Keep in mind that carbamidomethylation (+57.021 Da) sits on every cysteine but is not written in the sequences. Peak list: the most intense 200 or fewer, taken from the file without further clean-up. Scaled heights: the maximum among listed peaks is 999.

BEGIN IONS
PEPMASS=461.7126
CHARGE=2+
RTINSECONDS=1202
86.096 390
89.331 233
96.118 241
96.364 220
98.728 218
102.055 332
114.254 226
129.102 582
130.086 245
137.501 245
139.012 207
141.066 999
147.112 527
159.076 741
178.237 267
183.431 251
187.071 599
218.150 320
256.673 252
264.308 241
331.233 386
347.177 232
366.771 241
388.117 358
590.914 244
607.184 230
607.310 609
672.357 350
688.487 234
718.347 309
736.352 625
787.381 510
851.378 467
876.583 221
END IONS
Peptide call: ADEEM(ox)LAK
Match confidence: 0.99
Other possibilities: -
PTMs: oxidation on M5
Calculated mass: 921.4113 Da
Mass error: -0.8 ppm
Cleavages seen: 6 of 7
Taxon: Prevotella intermedia
Measured neutral mass: 921.411 Da
Annotated peaks:
147.112,y1
218.150,y2
331.233,y3
607.310,y5
736.352,y6
851.378,y7
187.071,b2
129.102,y1-H2O
130.086,y1-NH3
672.357,y6-CH4SO
718.347,y6-H2O
787.381,y7-CH4SO
159.076,a2
86.096,L/I immonium
102.055,E immonium

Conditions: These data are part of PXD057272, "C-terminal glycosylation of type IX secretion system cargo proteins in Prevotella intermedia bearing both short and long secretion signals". Source species: Prevotella intermedia ATCC 25611 = DSM 20706. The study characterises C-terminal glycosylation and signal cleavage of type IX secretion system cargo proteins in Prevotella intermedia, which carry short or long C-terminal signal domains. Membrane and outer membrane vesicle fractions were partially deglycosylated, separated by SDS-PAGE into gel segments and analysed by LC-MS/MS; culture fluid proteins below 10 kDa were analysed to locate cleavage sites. The peptides result from digestion with trypsin. Data were collected on Orbitrap Fusion Lumos.